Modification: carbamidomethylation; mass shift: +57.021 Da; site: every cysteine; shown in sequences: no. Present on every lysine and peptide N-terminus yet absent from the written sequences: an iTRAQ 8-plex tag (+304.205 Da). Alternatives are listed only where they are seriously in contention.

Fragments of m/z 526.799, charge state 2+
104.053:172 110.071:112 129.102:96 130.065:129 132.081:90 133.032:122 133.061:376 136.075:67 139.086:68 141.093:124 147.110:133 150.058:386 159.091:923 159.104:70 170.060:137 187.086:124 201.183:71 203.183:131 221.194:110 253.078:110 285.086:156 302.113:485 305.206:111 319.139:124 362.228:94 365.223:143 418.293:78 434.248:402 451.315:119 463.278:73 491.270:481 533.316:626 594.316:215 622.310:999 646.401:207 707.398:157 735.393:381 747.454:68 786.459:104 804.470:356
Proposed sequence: EVITGVM, probability 99%
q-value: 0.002; Protein's organism: Penaeus vannamei; Precursor neutral mass: 1051.583 Da; Termini: one end was not made by the enzyme; Order not shown by the fragments: none
Interpreted peaks:
- M immonium, 104.053
- y1, 150.058
- b1, 434.248
- b2, 533.316
- b3, 646.401
- b4, 747.454
- b5-18, 786.459
- b5, 804.470

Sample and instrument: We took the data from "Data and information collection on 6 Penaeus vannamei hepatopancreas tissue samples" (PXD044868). Taxonomy: Penaeus vannamei. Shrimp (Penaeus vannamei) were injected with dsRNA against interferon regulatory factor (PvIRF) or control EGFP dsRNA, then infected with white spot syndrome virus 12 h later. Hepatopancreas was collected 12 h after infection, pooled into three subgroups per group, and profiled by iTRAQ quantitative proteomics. Recorded for this sample: material: hepatopancreas; treatment: white spot syndrome virus infection; time: 12 h post infection. The protein sample was treated with trypsin for digestion. Instrument = Q Exactive HF.